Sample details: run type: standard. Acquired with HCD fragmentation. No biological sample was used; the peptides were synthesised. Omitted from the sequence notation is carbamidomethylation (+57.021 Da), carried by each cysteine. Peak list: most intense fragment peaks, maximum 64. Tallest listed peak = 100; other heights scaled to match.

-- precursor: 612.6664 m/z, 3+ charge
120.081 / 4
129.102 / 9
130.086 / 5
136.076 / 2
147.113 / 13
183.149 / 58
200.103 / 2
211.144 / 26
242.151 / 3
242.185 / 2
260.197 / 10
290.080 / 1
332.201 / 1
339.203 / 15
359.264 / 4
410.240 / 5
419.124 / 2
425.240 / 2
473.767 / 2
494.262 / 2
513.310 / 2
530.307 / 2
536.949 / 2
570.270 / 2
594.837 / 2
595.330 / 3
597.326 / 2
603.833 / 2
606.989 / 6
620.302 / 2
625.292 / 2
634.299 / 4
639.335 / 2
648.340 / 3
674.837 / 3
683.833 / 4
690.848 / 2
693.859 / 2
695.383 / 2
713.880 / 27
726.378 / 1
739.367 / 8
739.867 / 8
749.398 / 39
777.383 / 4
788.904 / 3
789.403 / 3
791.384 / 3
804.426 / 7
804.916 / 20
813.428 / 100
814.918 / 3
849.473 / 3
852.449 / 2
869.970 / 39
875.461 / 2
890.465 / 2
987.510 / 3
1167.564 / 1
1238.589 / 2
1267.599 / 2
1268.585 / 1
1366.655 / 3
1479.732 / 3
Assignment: PLQAPRWPIECEVIK - confident
Theoretical neutral mass: 1834.9764 Da
Precursor error: +0.5 ppm
Intensity explained: 87%
Backbone bonds with an ion: 12 of 14
Measured neutral mass: 1834.977 Da
Stretches of unproven order: P5-R6, C11-E12
Fragment annotation: 129.102 = y_1-H2O, 130.086 = y_1-NH3, 147.113 = y_1, 183.149 = a_2, 200.103 = internal QA, 211.144 = b_2, 242.151 = internal LQ, 242.185 = y_2-H2O, 260.197 = y_2, 290.080 = internal EC, 332.201 = b_6++, 339.203 = b_3, 359.264 = y_3, 410.240 = b_4, 419.124 = internal ECE, 425.240 = b_7++, 473.767 = b_8++, 494.262 = y_8++, 530.307 = b_9++, 606.989 = p-NH3+++, 648.340 = y_5, 713.880 = y_11++, 739.367 = b_12++, 739.867 = b_12++ isotope, 749.398 = y_12++, 777.383 = y_6, 788.904 = b_13++, 789.403 = b_13++ isotope, 804.426 = y_13-H2O++, 804.916 = y_13-NH3++, 813.428 = y_13++, 849.473 = b_7, 869.970 = y_14++, 890.465 = y_7, 987.510 = y_8